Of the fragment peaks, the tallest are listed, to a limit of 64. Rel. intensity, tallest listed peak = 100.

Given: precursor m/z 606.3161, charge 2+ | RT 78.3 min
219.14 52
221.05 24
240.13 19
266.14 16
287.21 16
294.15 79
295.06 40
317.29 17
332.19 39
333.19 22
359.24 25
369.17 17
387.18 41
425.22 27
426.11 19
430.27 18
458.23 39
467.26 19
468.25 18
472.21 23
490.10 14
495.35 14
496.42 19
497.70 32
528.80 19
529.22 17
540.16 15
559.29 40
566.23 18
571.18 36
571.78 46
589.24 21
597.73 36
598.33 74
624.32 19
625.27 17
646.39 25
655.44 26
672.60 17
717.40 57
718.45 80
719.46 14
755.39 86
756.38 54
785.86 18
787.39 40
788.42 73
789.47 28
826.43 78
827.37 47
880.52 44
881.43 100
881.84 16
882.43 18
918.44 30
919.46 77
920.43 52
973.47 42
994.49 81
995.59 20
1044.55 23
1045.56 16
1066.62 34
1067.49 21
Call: FALYAEDGVVK [good, 90%]
Chemical formula: C57H86N12O17
Calculated monoisotopic mass: 1210.6234 Da
Bond coverage: 4 of 10
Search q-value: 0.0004
Source protein: Uncharacterized protein (AB1Y20_014450, A0AB34IGC9)
Species: Prymnesium parvum
Ion assignments:
646.39  y6
717.40  y7 +A
359.24  y7²⁺
880.52  y8 +Y
219.14  b2 +FA
332.19  b3 +L
495.35  b4 +Y
566.23  b5 +A
467.26  a4
597.73  precursor-H2O²⁺

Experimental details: The sample material stems from Prymnesium parvum. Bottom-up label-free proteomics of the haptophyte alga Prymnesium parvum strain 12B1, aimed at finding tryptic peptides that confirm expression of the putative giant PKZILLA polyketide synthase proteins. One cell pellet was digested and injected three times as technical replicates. Recorded for this sample: strain: 12B1; material: lyophilized cell pellet; extract: tryptic peptides (urea/SDS lysate). The protease here was trypsin. Recorded with CID fragmentation (instrument: Orbitrap Fusion). Fragment m/z values are accurate only to about 0.5.